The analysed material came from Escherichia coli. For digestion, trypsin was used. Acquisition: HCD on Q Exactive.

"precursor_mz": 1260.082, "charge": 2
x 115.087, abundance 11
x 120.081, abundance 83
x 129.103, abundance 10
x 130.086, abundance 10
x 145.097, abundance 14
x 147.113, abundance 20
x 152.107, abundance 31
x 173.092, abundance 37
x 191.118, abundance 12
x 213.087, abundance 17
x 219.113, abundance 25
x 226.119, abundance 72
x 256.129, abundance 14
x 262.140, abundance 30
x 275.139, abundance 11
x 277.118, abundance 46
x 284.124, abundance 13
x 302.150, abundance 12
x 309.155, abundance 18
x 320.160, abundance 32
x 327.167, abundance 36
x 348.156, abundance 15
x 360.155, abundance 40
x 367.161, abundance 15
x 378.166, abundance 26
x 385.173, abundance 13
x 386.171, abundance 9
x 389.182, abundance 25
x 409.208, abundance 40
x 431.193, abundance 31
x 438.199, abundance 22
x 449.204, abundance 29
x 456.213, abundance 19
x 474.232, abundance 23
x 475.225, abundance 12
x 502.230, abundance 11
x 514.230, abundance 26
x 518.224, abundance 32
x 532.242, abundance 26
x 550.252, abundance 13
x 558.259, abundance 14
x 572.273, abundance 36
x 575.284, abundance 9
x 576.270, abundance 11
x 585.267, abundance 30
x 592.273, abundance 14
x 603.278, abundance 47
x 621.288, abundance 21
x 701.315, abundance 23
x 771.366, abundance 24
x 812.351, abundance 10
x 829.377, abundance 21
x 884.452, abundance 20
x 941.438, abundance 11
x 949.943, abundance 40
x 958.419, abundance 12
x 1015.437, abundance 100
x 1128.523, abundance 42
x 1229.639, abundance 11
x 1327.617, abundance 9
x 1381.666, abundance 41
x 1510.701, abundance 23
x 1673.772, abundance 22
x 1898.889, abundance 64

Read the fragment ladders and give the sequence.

Since the precursor at m/z 1260.082 has charge 2+, its neutral mass is 2518.149 Da.

For the y series, read from the C-terminus and start from water plus a proton (19.018):
y1 147.113: +128.095 = K
y2 262.140: +115.027 = D
y3 409.208: +147.068 = F
y4 572.273: +163.065 = Y
y5 701.315: +129.042 = E
y6 829.377: +128.062 = Q
y7 958.419: +129.042 = E
y8 1015.437: +57.018 = G
y9 1128.523: +113.086 = L/I
y11 1381.666: +253.143 = a gap that fits P + R (order open)
y12 1510.701: +129.035 = E
y13 1673.772: +163.071 = Y
y15 1898.889: +225.117 = a gap that fits P + Q (order open)
MH+ minus the last y ion: 620.27 = a gap, not read here

From the N-terminus, the b series, with one proton (1.007) as its origin:
b2 173.092: +172.085 = a gap that fits A + T (order open)
b3 320.160: +147.068 = F
b4 449.204: +129.044 = E
b5 550.252: +101.048 = T
b6 621.288: +71.036 = A

Reading, N- to C-terminus: [172.085 Da]FETA[225.117 Da]YE[253.143 Da]LGEQEYFDK (unresolved stretches are given as masses). L is written for L/I.

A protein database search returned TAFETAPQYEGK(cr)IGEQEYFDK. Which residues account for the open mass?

TA weighs 172.085, for the gap of 172.085.
PQ weighs 225.111, for the gap of 225.117.
GK(cr) weighs 253.143, for the gap of 253.143.
The whole peptide comes to 2518.154 Da, against 2518.149 measured.

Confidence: almost certain
Labelled peaks: 120.081 -> imm. F, 129.103 -> y1-H2O, 130.086 -> y1-NH3, 145.097 -> a2, 147.113 -> y1, 173.092 -> b2, 191.118 -> AF-CO internal, 219.113 -> AF internal, 226.119 -> PQ internal, 262.140 -> y2, 277.118 -> FE internal, 302.150 -> b3-H2O, 320.160 -> b3, 348.156 -> AFE internal, 360.155 -> FET-H2O internal, 378.166 -> FET internal, 389.182 -> PQY internal, 409.208 -> y3, 431.193 -> b4-H2O, 449.204 -> b4, 518.224 -> PQYE internal, 532.242 -> b5-H2O, 550.252 -> b5, 572.273 -> y4, 603.278 -> b6-H2O, 621.288 -> b6, 701.315 -> y5, 771.366 -> PQYEGK(cr) internal, 812.351 -> y6-NH3, 829.377 -> y6, 941.438 -> y15-NH3++, 949.943 -> y15++, 958.419 -> y7, 1015.437 -> y8, 1128.523 -> y9, 1381.666 -> y11, 1510.701 -> y12, 1673.772 -> y13, 1898.889 -> y15